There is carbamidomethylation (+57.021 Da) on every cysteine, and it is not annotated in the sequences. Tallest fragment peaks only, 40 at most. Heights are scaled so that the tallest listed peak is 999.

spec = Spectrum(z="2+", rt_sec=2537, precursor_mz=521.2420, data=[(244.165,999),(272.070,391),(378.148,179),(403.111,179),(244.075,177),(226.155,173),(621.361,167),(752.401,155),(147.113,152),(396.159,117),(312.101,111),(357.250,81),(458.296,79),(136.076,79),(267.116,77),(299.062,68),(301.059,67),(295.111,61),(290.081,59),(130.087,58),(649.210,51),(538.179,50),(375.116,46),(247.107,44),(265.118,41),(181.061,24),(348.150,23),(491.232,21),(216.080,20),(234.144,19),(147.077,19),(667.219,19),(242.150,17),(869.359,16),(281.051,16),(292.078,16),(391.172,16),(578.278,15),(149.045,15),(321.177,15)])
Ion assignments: 130.09: y1-NH3; 136.08: imm. Y; 147.11: y1; 226.16: y2-H2O; 244.17: y2; 247.11: int. YT-H2O; 265.12: int. YT; 267.12: int. MY-CO; 272.07: b2-H2O; 290.08: b2; 292.08: int. CM; 295.11: int. MY; 357.25: y3; 378.15: int. MYT-H2O; 396.16: int. MYT; 403.11: b3-H2O; 458.30: y4; 621.36: y5; 667.22: b5-H2O; 752.40: y6
Best match: ECMYTIPK (confidence 0.99)
Formula: C45H72N10O14S2 | Calculated monoisotopic mass: 1040.4671 Da | Intensity explained: 79% | Source protein: Titin (Ttn, A2ASS6) | Position in protein: 18062-18069 | Protein's organism: Mus musculus

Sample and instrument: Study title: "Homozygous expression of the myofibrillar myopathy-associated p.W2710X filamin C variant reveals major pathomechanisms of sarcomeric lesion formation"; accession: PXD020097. The material is from Mus musculus. The sample: material: soleus muscle fiber sarcoplasm, laser-microdissected; extract: tryptic digest. Protease used: trypsin. The data come from Q Exactive.